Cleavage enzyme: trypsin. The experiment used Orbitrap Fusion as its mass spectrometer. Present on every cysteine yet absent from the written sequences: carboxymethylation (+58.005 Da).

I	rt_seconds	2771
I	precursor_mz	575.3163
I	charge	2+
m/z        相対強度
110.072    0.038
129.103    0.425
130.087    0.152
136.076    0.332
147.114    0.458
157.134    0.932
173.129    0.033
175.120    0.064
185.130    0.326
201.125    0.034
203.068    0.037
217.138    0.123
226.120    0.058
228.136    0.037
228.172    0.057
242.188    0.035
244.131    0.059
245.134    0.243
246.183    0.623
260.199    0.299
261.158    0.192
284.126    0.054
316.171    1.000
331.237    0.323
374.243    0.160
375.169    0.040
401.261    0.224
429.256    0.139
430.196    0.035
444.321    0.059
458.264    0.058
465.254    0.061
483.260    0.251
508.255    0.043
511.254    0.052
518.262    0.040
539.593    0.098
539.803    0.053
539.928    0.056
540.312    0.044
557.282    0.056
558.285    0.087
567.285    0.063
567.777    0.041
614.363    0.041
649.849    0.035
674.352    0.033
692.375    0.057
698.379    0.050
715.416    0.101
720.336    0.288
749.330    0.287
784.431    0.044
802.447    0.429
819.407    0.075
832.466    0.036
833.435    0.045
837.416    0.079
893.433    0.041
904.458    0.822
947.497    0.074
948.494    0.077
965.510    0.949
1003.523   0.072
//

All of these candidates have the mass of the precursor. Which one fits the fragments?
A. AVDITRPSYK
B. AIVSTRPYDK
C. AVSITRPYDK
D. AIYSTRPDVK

D. Matching b and y ions: 3 for A, 6 for B, 3 for C and 13 for D.

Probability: 0.99
Fragment ions:
129.103 → y1-H2O
130.087 → y1-NH3
136.076 → imm(Y)
147.114 → y1
157.134 → a2
185.130 → b2
228.172 → y2-H2O
246.183 → y2
458.264 → y4
483.260 → y8++
508.255 → internal YSTR
518.262 → b5-H2O
539.803 → y9++
614.363 → y5
692.375 → b6
715.416 → y6
784.431 → y7-H2O
802.447 → y7
904.458 → b8
947.497 → y8-H2O
948.494 → y8-H2O iso1
965.510 → y8
1003.523 → b9